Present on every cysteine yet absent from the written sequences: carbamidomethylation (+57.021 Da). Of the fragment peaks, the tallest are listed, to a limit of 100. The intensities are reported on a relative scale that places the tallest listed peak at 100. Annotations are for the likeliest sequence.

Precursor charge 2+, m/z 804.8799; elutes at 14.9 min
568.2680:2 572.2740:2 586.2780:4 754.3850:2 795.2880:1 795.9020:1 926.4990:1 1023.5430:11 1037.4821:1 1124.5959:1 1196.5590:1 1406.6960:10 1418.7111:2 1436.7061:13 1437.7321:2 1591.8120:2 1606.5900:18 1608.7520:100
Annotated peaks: 572.2740: y5; 1196.5590: y11; 1406.6960: y13 +PI; 1037.4821: b10; 754.3850: y7-H2O; 1608.7520: precursor
Best hit: SDPISAEHSIPQGDR
Certainty: low
Neutral mass: 1607.745 Da

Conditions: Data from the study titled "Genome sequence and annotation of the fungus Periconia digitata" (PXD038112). The sample originates from Periconia digitata. Conditions of this sample: strain: Y3 (CNCM I-4278); material: mycelium. Proteins were proteolysed with trypsin. Mass spectrometer used: timsTOF Pro.